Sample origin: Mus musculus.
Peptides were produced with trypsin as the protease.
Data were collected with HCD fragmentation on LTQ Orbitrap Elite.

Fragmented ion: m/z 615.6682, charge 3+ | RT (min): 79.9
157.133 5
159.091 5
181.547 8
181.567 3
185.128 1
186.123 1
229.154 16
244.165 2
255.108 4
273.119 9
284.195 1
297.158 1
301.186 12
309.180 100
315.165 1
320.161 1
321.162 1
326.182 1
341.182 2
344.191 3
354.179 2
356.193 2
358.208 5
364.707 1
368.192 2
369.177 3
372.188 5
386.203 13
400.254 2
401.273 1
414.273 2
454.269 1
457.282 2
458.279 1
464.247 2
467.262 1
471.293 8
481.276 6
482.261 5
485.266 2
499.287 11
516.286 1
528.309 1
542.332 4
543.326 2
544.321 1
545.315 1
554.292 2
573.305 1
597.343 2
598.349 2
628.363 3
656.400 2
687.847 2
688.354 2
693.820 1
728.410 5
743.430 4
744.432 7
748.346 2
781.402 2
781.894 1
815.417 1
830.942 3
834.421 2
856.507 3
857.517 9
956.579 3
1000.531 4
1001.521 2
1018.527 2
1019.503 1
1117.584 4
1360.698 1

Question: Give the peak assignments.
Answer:
157.13	a2
159.09	imm W
185.13	b2
186.12	y2-H2O
284.20	b3
301.19	y3
356.19	y7-NH3++
364.71	y7++
400.25	y4
454.27	y5-NH3
471.29	y5
542.33	y6
554.29	y16+++
687.85	b13++
688.35	b13++ isotope
728.41	y7
781.40	y15++
830.94	y16++
834.42	b8
1018.53	b10
1117.58	b11

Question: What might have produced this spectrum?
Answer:
1. AIVGYKDSPSVWAAVPGK, 99%